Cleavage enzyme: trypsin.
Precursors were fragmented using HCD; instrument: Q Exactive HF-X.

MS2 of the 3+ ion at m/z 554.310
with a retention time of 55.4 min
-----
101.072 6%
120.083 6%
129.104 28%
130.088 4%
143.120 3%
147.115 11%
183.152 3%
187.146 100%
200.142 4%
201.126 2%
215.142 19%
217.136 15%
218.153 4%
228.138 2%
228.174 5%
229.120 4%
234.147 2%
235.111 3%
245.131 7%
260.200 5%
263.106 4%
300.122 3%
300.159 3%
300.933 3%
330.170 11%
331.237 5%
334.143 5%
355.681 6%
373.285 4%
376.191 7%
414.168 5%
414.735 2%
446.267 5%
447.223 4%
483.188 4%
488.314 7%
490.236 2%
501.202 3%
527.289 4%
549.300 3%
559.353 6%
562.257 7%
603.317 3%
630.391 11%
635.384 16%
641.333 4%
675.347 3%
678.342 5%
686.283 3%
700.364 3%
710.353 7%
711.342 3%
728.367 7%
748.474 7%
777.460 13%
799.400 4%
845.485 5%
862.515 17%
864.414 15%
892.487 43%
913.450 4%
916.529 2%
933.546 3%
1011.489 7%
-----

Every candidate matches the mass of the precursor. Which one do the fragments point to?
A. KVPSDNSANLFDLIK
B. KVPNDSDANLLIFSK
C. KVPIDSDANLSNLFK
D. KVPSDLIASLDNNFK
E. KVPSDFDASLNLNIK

A, peptide KVPSDNSANLFDLIK. Matches (b and y ions) = 15 for A, 4 for B, 3 for C, 3 for D and 4 for E.

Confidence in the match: almost certain, 99%
Peaks accounted for:
F immonium 120.08
y_1-H2O 129.10
y_1-NH3 130.09
y_1 147.12
y_3^2+ 187.15
int NL-CO 200.14
int DL-CO 201.13
int NL 228.14
b_2 228.17
int DL 229.12
int FD-CO 235.11
y_2 260.20
int FD 263.11
int PSD 300.12
b_7-H2O^2+ 355.68
y_3 373.29
int LFD 376.19
int PSDN 414.17
y_4 488.31
int NLFD 490.24
int PSDNS 501.20
b_5 527.29
y_5 635.38
b_6 641.33
b_7-H2O 710.35
b_7-NH3 711.34
b_7 728.37
y_6 748.47
b_8 799.40
y_7-NH3 845.49
y_7 862.52
b_9 913.45
y_8-NH3 916.53
y_8 933.55
Probably co-isolated: TLDFALDIAK, 2+, precursor 553.82. Ions: b_2 215.14, y_2 218.15, b_3 330.17, y_3 331.24, y_4 446.27, y_5 559.35, y_6 630.39, y_7 777.46, y_8 892.49